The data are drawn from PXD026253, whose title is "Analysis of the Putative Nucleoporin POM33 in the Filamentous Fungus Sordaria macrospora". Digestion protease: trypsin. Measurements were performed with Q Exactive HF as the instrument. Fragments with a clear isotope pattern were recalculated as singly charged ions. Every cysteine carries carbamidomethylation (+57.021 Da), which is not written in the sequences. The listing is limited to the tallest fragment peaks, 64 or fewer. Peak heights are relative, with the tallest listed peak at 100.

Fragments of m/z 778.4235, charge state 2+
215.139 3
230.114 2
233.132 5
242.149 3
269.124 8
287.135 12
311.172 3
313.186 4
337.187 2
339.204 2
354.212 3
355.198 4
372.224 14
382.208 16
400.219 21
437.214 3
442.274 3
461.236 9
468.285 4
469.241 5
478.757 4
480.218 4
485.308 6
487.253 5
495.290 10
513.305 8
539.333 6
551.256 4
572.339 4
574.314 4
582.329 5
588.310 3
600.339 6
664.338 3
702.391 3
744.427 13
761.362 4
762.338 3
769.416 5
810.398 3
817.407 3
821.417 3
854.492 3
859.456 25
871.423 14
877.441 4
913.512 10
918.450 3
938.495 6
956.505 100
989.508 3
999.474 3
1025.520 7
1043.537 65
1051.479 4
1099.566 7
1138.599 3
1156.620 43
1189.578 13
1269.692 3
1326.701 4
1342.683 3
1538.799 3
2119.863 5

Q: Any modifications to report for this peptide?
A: Reportable modification: yes; deamidation on N9.

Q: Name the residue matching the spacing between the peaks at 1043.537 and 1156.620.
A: The spacing comes out at 113.083. That corresponds to leucine or isoleucine (L/I), residue mass 113.084.

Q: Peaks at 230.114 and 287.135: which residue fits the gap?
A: Gap of 57.021 observed, consistent with residue mass 57.021 for glycine (G).

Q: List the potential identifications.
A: SAAGLLSPN(deam)GLLGAADK
How sure: 99%

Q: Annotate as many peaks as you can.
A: {"461.236": "y5", "574.314": "y6", "744.427": "y8", "859.456": "y9", "956.505": "y10", "478.757": "y10 2+", "1043.537": "y11", "1156.620": "y12", "230.114": "b3", "287.135": "b4", "400.219": "b5", "513.305": "b6", "600.339": "b7", "938.495": "y10-H2O", "1025.520": "y11-H2O", "269.124": "b4-H2O", "382.208": "b5-H2O", "495.290": "b6-H2O", "582.329": "b7-H2O", "372.224": "a5", "485.308": "a6", "572.339": "a7", "769.416": "parent-H2O 2+", "242.149": "int AGL", "313.186": "int AAGL"}

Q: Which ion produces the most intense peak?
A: Assignment for m/z 956.505: y10, i.e. the last 10 residues (PNGLLGAADK), charge 1+.

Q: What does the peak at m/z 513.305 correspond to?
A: m/z 513.305, ion b6, the first 6 residues (SAAGLL), charge 1+.